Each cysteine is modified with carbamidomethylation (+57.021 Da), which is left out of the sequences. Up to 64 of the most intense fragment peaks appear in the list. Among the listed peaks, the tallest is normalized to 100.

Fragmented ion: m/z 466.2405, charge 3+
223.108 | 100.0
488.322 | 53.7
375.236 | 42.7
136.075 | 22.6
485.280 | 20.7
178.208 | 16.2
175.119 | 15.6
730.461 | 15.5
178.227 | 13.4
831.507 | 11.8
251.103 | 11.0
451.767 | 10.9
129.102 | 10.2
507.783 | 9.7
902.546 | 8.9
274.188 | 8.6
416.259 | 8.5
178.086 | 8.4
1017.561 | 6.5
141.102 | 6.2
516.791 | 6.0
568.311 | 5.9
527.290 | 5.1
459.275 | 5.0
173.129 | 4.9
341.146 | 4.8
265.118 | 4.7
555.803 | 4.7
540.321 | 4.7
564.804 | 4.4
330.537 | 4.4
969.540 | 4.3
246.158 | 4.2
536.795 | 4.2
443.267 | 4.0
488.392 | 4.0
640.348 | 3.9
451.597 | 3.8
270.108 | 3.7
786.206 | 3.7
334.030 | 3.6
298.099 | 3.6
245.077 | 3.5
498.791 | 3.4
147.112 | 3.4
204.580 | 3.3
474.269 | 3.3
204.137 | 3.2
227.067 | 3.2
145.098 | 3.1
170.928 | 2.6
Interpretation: SYEDATK(+114.04)ITVR
Probability correct: 99%
Mods: a diglycine remnant of ubiquitin on K7
Theoretical neutral mass: 1395.6994 Da
Protein match: Replication protein A 70 kDa DNA-binding subunit (RPA1, P27694)
Taxon: Homo sapiens
Residues the ladder does not order: S1-Y2
Peak assignments: imm(Y) = 136.075, y1 = 175.119, a2 = 223.108, internal-ED-H2O = 227.067, internal-ED = 245.077, b2 = 251.103, y2 = 274.188, y3 = 375.236, y6++ = 416.259, y7-NH3++ = 443.267, y4 = 488.322, y9-H2O++ = 564.804, y5 = 730.461, y6 = 831.507, y7 = 902.546, y8 = 1017.561

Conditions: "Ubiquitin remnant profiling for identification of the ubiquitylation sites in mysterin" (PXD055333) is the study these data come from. The material is from Homo sapiens. Sample conditions: strain: HEK293T; material: cells; extract: K-ε-GG ubiquitin remnant peptide enrichment. Protease: trypsin. Fragmentation was carried out by HCD, with Orbitrap Fusion Lumos as the instrument.